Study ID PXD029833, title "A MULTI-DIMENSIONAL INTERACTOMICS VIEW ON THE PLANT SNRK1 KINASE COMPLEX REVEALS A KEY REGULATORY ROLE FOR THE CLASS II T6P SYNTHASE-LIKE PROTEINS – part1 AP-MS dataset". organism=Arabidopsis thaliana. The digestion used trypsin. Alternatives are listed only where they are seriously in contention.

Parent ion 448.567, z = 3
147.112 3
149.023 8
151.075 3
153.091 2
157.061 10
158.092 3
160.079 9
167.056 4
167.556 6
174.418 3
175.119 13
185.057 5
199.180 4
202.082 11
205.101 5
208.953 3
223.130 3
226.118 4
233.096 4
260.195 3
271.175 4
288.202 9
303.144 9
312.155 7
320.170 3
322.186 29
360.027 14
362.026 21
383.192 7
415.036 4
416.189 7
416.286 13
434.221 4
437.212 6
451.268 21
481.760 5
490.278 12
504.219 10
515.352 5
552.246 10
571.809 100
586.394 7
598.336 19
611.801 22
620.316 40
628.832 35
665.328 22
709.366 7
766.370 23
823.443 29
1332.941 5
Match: SNYRPQFYLR
Certainty: 0.99
Calculated mass: 1342.6782 Da | Intensity explained: 54% | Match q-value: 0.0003 | Measured neutral mass: 1342.679 Da
Peak assignments: 571.81 y8^2; 620.32 y9-17^2; 628.83 y9^2; 823.44 y6; 451.27 y3; 598.34 y4; 175.12 y1; 490.28 y7^2; 202.08 b2; 504.22 b4-17; 288.20 y2; 709.37 y5-17; 185.06 b2-17; 481.76 y7-17^2; 226.12 int. PQ; 271.18 y2-17; 320.17 int. YR; 158.09 y1-17